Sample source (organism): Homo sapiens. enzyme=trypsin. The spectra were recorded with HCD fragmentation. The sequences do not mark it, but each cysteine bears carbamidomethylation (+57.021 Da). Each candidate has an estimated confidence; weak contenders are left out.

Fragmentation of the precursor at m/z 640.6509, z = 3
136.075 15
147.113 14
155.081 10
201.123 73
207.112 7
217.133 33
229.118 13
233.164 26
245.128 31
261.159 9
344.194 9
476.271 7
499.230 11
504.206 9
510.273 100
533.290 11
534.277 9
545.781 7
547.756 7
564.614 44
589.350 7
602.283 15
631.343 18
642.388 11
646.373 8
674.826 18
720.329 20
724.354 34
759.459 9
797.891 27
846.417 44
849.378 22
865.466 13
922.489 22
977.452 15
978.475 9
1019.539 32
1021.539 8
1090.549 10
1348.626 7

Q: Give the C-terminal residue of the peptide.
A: Lysine, symbol K.

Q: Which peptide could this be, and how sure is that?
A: DLPFVEEIKEGECQVK
Conf.: very high

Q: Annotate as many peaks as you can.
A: 147.113 y1 | 201.123 a2 | 229.118 b2 | 344.194 internal PFV | 534.277 y4 | 545.781 y9++ | 564.614 y14+++ | 602.283 internal PFVEE | 674.826 y11++ | 720.329 y6 | 724.354 y12++ | 797.891 y13++ | 846.417 y14++ | 849.378 y7 | 1090.549 y9 | 1348.626 y11